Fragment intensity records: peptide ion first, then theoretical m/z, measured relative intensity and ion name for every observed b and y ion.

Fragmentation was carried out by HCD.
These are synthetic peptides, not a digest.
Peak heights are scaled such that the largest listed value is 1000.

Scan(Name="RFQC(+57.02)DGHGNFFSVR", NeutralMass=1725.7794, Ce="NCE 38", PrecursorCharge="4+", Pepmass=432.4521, peak_list=[
    (175.119, 752, "y1"),
    (216.621, 22, "b3^2"),
    (274.187, 155, "y2"),
    (304.177, 186, "b2"),
    (361.219, 1000, "y3"),
    (432.235, 549, "b3"),
    (451.190, 251, "b7^2"),
    (479.701, 306, "b8^2"),
    (508.288, 129, "y4"),
    (536.723, 359, "b9^2"),
    (610.257, 32, "b10^2"),
    (655.356, 22, "y5"),
    (707.293, 173, "b5"),
    (764.314, 292, "b6"),
    (826.421, 52, "y7")
])

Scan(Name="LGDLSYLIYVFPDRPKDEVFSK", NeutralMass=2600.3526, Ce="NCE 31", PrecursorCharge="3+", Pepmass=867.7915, peak_list=[
    (147.113, 103, "y1"),
    (171.113, 118, "b2"),
    (234.145, 197, "y2"),
    (286.140, 1000, "b3"),
    (381.213, 247, "y3"),
    (399.224, 91, "b4"),
    (480.282, 82, "y4"),
    (486.256, 62, "b5"),
    (553.304, 82, "y9^2"),
    (609.324, 164, "y5"),
    (649.319, 136, "b6"),
    (659.344, 173, "y11^2"),
    (724.351, 84, "y6"),
    (732.878, 238, "y12^2"),
    (762.403, 91, "b7"),
    (782.412, 240, "y13^2"),
    (863.944, 638, "y14^2"),
    (875.487, 22, "b8"),
    (920.486, 566, "y15^2"),
    (949.499, 65, "y8"),
    (977.028, 448, "y16^2"),
    (1038.551, 37, "b9"),
    (1058.559, 330, "y17^2"),
    (1102.075, 503, "y18^2"),
    (1105.600, 95, "y9"),
    (1158.617, 72, "y19^2"),
    (1216.131, 60, "y20^2"),
    (1244.642, 126, "y21^2"),
    (1317.680, 276, "y11"),
    (1464.748, 170, "y12"),
    (1563.817, 86, "y13"),
    (1726.880, 88, "y14"),
    (1839.964, 25, "y15")
])

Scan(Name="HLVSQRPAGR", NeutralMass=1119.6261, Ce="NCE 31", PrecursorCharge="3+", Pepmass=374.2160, peak_list=[
    (175.119, 91, "y1"),
    (200.619, 28, "y4^2"),
    (232.140, 20, "y2"),
    (251.150, 234, "b2"),
    (278.669, 16, "y5^2"),
    (303.178, 22, "y3"),
    (342.699, 32, "y6^2"),
    (350.219, 38, "b3"),
    (361.209, 18, "b6^2"),
    (386.215, 155, "y7^2"),
    (400.230, 306, "y4"),
    (435.749, 932, "y8^2"),
    (437.251, 11, "b4"),
    (473.764, 8, "b9^2"),
    (492.291, 1000, "y9^2"),
    (565.309, 7, "b5"),
    (771.422, 15, "y7")
])

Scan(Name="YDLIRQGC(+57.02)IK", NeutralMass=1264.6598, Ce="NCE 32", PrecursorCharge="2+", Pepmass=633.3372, peak_list=[
    (147.113, 646, "y1"),
    (260.197, 218, "y2"),
    (279.098, 390, "b2"),
    (381.208, 17, "y6^2"),
    (392.182, 209, "b3"),
    (420.228, 69, "y3"),
    (423.727, 26, "b7^2"),
    (437.750, 56, "y7^2"),
    (477.249, 99, "y4"),
    (494.292, 1000, "y8^2"),
    (503.742, 68, "b8^2"),
    (505.266, 27, "b4"),
    (551.805, 189, "y9^2"),
    (560.284, 18, "b9^2"),
    (605.308, 107, "y5"),
    (661.367, 119, "b5"),
    (761.409, 314, "y6"),
    (789.425, 62, "b6"),
    (846.447, 129, "b7"),
    (874.493, 182, "y7"),
    (987.577, 158, "y8"),
    (1006.477, 537, "b8"),
    (1102.604, 149, "y9"),
    (1119.562, 251, "b9")
])

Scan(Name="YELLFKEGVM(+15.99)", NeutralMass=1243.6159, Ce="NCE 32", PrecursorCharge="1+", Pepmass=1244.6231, peak_list=[
    (166.053, 107, "y1"),
    (265.122, 116, "y2"),
    (293.113, 749, "b2"),
    (322.143, 22, "y3"),
    (406.197, 1000, "b3"),
    (451.186, 45, "y4"),
    (519.281, 257, "b4"),
    (579.281, 330, "y5"),
    (666.350, 139, "b5"),
    (726.349, 180, "y6"),
    (794.445, 59, "b6"),
    (839.433, 48, "y7"),
    (923.487, 441, "b7"),
    (952.517, 63, "y8"),
    (980.509, 223, "b8"),
    (1079.577, 177, "b9")
])

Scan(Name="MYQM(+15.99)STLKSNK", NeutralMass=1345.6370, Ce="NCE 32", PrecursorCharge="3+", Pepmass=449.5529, peak_list=[
    (147.113, 613, "y1"),
    (238.645, 28, "y4^2"),
    (261.156, 295, "y2"),
    (295.111, 193, "b2"),
    (295.187, 44, "y5^2"),
    (345.711, 36, "y6^2"),
    (348.188, 958, "y3"),
    (389.227, 172, "y7^2"),
    (423.170, 99, "b3"),
    (462.745, 363, "y8^2"),
    (476.283, 661, "y4"),
    (526.774, 440, "y9^2"),
    (589.367, 388, "y5"),
    (608.306, 1000, "y10^2"),
    (690.414, 285, "y6"),
    (777.446, 758, "y7"),
    (924.482, 603, "y8")
])